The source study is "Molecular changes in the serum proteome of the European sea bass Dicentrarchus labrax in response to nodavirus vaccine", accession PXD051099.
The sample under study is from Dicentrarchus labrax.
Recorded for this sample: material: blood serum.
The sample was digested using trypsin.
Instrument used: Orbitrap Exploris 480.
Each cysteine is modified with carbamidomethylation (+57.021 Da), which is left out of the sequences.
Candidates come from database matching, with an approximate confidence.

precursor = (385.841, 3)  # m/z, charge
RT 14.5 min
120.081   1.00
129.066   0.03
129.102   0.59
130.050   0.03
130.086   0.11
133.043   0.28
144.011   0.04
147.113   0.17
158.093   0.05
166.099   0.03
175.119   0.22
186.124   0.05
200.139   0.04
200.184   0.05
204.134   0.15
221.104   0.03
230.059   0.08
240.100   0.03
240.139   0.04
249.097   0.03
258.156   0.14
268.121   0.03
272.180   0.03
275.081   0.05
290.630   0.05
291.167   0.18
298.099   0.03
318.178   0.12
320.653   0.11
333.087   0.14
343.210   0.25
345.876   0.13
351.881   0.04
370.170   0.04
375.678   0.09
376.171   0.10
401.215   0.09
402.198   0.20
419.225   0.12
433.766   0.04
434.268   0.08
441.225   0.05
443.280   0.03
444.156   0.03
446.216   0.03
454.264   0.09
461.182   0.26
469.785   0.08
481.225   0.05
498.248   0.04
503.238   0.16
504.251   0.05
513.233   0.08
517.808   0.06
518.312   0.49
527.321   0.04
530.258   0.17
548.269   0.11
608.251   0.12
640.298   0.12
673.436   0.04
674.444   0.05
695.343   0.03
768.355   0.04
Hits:
- CNLQHCPAR | 90%
Modifications: only the fixed ones
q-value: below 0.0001
Species: Dicentrarchus labrax
Neutral mass: 1154.501 Da
Explained peaks:
120.081   1.00 (unassigned)
129.066   0.03 (unassigned)
129.102   0.59 (unassigned)
130.050   0.03 (unassigned)
130.086   0.11 (unassigned)
133.043   0.28 (a1)
144.011   0.04 (unassigned)
147.113   0.17 (unassigned)
158.093   0.05 (y1-17)
166.099   0.03 (unassigned)
175.119   0.22 (y1)
186.124   0.05 (unassigned)
200.139   0.04 (unassigned)
200.184   0.05 (unassigned)
204.134   0.15 (unassigned)
221.104   0.03 (unassigned)
230.059   0.08 (unassigned)
240.100   0.03 (unassigned)
240.139   0.04 (unassigned)
249.097   0.03 (unassigned)
258.156   0.14 (unassigned)
268.121   0.03 (unassigned)
272.180   0.03 (unassigned)
275.081   0.05 (b2)
290.630   0.05 (unassigned)
291.167   0.18 (unassigned)
298.099   0.03 (unassigned)
318.178   0.12 (unassigned)
320.653   0.11 (y5^2+)
333.087   0.14 (unassigned)
343.210   0.25 (y3)
345.876   0.13 (unassigned)
351.881   0.04 (unassigned)
370.170   0.04 (unassigned)
375.678   0.09 (unassigned)
376.171   0.10 (y6-17^2+)
401.215   0.09 (unassigned)
402.198   0.20 (unassigned)
419.225   0.12 (unassigned)
433.766   0.04 (unassigned)
434.268   0.08 (unassigned)
441.225   0.05 (y7^2+)
443.280   0.03 (unassigned)
444.156   0.03 (unassigned)
446.216   0.03 (unassigned)
454.264   0.09 (unassigned)
461.182   0.26 (unassigned)
469.785   0.08 (unassigned)
481.225   0.05 (unassigned)
498.248   0.04 (y8^2+)
503.238   0.16 (y4)
504.251   0.05 (unassigned)
513.233   0.08 (unassigned)
517.808   0.06 (unassigned)
518.312   0.49 (unassigned)
527.321   0.04 (unassigned)
530.258   0.17 (unassigned)
548.269   0.11 (unassigned)
608.251   0.12 (unassigned)
640.298   0.12 (y5)
673.436   0.04 (unassigned)
674.444   0.05 (unassigned)
695.343   0.03 (unassigned)
768.355   0.04 (y6)